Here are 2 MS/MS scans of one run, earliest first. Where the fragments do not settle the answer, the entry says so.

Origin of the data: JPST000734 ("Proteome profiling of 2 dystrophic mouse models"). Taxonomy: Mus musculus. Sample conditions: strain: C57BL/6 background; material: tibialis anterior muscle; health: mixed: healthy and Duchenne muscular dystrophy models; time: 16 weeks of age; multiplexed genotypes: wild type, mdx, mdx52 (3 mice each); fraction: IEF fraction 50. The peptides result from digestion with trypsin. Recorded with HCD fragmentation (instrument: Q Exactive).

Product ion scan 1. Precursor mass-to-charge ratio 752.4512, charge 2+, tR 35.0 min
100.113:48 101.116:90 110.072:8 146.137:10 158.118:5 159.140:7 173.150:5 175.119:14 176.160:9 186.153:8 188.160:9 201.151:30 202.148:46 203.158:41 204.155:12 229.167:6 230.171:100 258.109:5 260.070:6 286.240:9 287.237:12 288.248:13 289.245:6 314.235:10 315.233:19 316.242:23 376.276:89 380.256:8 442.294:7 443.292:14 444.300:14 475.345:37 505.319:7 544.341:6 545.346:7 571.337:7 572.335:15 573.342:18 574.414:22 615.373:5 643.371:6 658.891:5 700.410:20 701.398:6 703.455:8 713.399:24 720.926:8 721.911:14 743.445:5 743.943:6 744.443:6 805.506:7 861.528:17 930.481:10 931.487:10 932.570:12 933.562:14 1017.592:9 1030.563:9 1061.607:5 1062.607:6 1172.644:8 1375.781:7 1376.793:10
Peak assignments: -
Peptide: unassigned

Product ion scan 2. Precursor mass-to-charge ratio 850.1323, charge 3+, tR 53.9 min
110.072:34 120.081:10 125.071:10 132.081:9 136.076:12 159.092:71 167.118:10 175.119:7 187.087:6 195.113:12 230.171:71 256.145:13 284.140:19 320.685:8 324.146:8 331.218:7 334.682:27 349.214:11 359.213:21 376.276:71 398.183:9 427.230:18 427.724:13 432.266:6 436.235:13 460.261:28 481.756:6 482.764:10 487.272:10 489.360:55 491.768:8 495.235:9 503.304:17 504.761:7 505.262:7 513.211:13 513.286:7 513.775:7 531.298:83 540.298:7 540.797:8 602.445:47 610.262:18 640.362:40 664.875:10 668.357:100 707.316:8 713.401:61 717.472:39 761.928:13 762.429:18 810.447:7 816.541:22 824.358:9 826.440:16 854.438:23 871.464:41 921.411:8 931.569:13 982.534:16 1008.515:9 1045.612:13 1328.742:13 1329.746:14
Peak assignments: -
Peptide: unassigned